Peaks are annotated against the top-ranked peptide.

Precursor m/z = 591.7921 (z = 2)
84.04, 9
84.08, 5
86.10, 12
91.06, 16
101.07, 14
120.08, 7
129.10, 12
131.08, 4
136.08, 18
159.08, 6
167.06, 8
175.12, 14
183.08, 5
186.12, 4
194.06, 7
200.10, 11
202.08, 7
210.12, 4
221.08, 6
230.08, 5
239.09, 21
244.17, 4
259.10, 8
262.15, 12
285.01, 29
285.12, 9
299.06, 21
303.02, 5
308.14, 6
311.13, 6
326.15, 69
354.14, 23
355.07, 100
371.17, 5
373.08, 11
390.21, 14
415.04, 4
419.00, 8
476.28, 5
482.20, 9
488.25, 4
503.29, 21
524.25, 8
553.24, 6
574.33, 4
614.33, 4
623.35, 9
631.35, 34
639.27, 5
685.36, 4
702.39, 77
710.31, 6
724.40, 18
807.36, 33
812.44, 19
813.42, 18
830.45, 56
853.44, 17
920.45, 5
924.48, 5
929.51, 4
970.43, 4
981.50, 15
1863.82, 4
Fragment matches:
imm E-H2O 84.04
imm L/I 86.10
imm F 120.08
y1 175.12
b2 202.08
b3 259.10
y4 476.28
y5 623.35
y6 724.40
y7 853.44
y8 924.48
y9 981.50
Best hit: SNGAETFTSIR
ID confidence: high, 90%
Modified residues: none | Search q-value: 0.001 | Taxon: Nitrososphaera viennensis | Neutral mass: 1181.570 Da | Termini: one end was not made by the enzyme | Residues whose order the peaks leave open: S1-N2, T8-I10

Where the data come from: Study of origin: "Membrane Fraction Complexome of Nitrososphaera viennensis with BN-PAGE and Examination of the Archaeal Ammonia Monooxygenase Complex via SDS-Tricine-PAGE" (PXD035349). The biological material was derived from Nitrososphaera viennensis EN76. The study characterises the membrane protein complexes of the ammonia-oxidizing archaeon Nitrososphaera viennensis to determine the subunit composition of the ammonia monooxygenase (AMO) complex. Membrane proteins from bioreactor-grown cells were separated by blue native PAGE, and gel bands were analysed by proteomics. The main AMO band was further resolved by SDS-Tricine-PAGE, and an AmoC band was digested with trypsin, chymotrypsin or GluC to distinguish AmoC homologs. The sample: strain: EN76; material: membrane fraction; medium: freshwater medium with ammonium chloride and pyruvate; setting: continuous bioreactor culture; extract: n-dodecyl-beta-D-maltoside solubilised membrane proteins, gel bands. The digesting enzyme was trypsin. MS used: Q Exactive HF. Fragments with a clear isotope pattern were recalculated as singly charged ions.